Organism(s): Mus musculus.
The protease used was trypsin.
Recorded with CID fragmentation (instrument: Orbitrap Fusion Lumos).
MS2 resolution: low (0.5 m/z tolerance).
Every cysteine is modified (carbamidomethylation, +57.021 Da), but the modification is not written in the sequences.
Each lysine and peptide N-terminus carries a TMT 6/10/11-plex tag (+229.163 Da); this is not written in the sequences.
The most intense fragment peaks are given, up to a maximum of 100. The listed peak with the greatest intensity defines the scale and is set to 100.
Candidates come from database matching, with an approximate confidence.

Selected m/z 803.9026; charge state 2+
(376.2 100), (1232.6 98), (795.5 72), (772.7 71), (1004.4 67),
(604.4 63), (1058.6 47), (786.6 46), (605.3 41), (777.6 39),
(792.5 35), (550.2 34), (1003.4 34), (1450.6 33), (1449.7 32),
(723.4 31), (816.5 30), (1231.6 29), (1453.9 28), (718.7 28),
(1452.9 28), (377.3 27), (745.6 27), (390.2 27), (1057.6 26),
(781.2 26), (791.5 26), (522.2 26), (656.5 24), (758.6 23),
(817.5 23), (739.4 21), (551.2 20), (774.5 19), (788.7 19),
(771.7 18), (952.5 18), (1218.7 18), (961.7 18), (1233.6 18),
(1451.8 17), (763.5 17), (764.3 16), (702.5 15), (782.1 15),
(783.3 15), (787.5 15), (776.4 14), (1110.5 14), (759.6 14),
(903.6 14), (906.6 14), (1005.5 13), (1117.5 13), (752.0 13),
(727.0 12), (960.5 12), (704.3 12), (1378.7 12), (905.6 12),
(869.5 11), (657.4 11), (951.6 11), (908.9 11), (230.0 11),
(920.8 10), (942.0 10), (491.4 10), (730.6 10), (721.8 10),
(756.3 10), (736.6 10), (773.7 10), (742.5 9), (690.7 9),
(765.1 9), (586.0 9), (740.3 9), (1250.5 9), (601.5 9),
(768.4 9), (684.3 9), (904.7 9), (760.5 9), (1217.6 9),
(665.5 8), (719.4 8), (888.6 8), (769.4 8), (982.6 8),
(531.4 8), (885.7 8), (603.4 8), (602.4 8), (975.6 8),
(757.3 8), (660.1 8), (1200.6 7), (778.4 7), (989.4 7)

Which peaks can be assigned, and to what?
376.2 y1+, 491.4 y2+, 604.4 y3+, 719.4 y4+, 816.5 y5+, 903.6 y6+, 960.5 y7+, 1057.6 y8+, 1217.6 y9+, 390.2 b1+, 550.2 b2+, 704.3 b4+, 791.5 b5+, 1003.4 b7+, 1231.6 b9+, 1200.6 y9-NH3+, 522.2 a2+, 377.3 y1+ isotope, 904.7 y6+ isotope

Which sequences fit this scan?
CCPGSPDIDK (very high, 99%)

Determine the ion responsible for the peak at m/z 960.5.
m/z 960.5 is assigned as y7+, that is, the last 7 residues (GSPDIDK), charge 1+.

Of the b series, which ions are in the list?
b1, b2, b4, b5, b7 and b9.

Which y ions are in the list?
y1, y2, y3, y4, y5, y6, y7, y8 and y9.

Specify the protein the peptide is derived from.
Epithelial splicing regulatory protein 1 (Esrp1, Q3US41), residues 146 to 155.